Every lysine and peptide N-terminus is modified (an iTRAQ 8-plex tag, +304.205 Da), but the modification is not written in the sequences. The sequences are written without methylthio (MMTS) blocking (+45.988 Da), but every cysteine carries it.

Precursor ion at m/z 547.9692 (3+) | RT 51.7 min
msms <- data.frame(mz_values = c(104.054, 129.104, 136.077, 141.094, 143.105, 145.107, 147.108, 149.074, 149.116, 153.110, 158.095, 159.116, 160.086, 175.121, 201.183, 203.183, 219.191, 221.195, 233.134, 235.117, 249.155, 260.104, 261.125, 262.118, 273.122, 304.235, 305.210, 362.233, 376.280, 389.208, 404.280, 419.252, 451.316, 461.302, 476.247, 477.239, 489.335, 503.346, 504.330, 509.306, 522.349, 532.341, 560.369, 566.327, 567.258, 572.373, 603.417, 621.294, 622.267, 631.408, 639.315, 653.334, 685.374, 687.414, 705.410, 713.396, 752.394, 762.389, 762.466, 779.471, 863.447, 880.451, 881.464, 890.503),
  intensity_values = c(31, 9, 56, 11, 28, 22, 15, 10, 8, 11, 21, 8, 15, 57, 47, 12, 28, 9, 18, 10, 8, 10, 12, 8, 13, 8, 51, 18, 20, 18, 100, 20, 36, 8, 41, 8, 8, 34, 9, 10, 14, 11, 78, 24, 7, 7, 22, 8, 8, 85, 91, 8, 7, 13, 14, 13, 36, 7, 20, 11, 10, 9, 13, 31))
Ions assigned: y1 at 175.121 | y3 at 389.208 | y4 at 476.247 | y5 at 639.315 | y6 at 752.394 | y7 at 880.451 | b1 at 404.280 | b2 at 503.346 | b3 at 560.369 | b4 at 631.408 | b6 at 890.503 | y1-NH3 at 158.095 | y2-NH3 at 273.122 | y5-H2O at 621.294 | a1 at 376.280 | a4 at 603.417 | internal MQ at 260.104 | imm M at 104.054 | imm Y at 136.077 | whole tag at 305.210
Ranked matches:
1. VVGAMQLYSVDR - 99%
Error: -0.3 ppm; Cleavages seen: 10 of 11; Measured neutral mass: 1640.886 Da; Order not shown by the fragments: V10-D11

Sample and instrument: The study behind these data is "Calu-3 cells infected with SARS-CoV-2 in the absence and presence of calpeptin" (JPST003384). Sample origin: Homo sapiens. Cell lysate proteins digested and fractionated (apparently cation exchange, CEX fractions); 85 min LC gradient on a TripleTOF 5600. Experimental condition: strain: Calu-3; material: cells. The protease used was trypsin. Instrument for these spectra: TripleTOF 5600.